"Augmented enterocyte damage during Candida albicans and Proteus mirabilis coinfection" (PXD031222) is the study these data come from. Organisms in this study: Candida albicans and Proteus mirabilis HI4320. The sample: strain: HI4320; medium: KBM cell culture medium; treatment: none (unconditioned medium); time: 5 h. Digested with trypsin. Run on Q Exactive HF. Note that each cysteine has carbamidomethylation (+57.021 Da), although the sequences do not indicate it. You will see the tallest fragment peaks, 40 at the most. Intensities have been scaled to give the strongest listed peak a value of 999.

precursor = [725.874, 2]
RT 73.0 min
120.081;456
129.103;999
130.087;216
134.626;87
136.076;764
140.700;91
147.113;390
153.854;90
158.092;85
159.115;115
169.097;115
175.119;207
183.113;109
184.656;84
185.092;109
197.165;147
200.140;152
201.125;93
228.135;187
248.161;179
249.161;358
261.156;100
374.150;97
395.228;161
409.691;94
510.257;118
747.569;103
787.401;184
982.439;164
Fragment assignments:
147.113 y1 +K
248.161 y2 +T
395.228 y3 +F
510.257 y4 +D
982.439 y8
129.103 y1-H2O
130.087 y1-NH3
120.081 F immonium
Likeliest peptide: KINLLDEDDFTK
Probability correct: 90%
Chemical formula: C64H103N15O23 | Monoisotopic mass: 1449.7351 Da | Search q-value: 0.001 | Peptide ends: one end was not made by the enzyme